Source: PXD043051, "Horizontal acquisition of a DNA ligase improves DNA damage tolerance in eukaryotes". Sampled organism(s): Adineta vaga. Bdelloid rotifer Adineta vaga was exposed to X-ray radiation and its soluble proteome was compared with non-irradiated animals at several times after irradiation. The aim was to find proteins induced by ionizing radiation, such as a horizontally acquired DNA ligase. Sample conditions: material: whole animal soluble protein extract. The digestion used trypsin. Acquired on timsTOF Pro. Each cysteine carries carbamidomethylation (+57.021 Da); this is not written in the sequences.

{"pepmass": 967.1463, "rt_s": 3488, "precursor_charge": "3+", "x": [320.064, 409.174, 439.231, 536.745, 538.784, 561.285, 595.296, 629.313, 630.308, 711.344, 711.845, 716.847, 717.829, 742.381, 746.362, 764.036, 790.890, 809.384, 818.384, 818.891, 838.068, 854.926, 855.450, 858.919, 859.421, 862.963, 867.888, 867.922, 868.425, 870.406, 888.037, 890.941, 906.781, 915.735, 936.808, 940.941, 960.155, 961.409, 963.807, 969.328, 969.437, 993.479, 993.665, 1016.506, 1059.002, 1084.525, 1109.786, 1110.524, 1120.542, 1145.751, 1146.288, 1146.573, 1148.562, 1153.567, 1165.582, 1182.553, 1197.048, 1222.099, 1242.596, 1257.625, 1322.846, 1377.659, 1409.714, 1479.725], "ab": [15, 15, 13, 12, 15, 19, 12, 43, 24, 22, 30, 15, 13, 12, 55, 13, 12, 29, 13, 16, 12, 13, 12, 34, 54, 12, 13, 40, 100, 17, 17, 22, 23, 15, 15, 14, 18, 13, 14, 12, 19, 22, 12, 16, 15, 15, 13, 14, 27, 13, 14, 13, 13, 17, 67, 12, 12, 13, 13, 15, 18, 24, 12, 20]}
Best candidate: GKAEAHFEIHHYAGSVPYTATGWLEK
Probability correct: 0.90
Monoisotopic mass: 2898.4089 Da
Precursor error: +2.8 ppm
Matched intensity: 37%
Cleavages seen: 9 of 25
Measured neutral mass: 2898.417 Da
Interpreted peaks:
1165.582  y10
746.362  b13^2
859.421  b16-NH3^2
629.313  b11^2
867.922  b16^2
858.919  b16-H2O^2
809.384  b15-H2O^2
1120.542  b10
1479.725  y14
1153.567  y20^2
870.406  b8
818.891  b15^2 13C
1257.625  b11
818.384  b15^2
439.231  b5-H2O
1148.562  y10-NH3
1222.099  y21^2